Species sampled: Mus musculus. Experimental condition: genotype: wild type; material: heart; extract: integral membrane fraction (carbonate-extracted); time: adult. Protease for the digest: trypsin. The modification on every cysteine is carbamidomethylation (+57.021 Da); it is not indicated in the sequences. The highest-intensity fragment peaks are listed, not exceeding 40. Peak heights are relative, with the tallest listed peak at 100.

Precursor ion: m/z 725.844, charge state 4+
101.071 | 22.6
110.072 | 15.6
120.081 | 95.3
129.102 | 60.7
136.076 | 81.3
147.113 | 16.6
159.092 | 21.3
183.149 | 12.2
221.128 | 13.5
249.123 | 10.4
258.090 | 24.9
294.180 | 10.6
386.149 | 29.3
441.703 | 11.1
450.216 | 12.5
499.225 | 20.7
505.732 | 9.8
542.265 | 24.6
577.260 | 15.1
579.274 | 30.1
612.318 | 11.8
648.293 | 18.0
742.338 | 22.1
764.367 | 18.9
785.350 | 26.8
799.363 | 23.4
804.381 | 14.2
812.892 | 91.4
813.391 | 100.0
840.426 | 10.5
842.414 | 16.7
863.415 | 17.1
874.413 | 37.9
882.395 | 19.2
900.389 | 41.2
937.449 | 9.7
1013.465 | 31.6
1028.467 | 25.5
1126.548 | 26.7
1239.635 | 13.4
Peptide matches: {"KYESAYGTQFTPCQLLLDHANNSS(+27.99)K": "45%", "KYESAYGTQFTPCQLLLDHANNS(+27.99)SK": "45%"}
These differ only in where the modification sits.
Source protein: Trifunctional enzyme subunit alpha, mitochondrial (Hadha, Q8BMS1)
Position in protein: 735-759
Protein's organism: Mus musculus
Observed mass: 2899.347 Da
Ions assigned (best match):
- 813.391: b21+++
- 120.081: F immonium
- 812.892: y14++
- 136.076: Y immonium
- 129.102: y1-H2O
- 900.389: y8
- 1013.465: y9
- 579.274: b5
- 386.149: PCQ internal
- 785.350: y7
- 1126.548: y10
- 1028.467: b9
- 258.090: PC internal
- 542.265: y14+++
- 799.363: b7
- 101.071: Q immonium
- 742.338: b6
- 882.395: b8-H2O
- 764.367: y13++
- 648.293: y6
- 863.415: y15++
- 147.113: y1
- 110.072: H immonium
- 577.260: y5
- 804.381: y14-NH3++
- 221.128: FT-CO internal
- 1239.635: y11
- 612.318: PCQLL internal
- 441.703: b8-H2O++
- 249.123: FT internal
- 505.732: b9-H2O++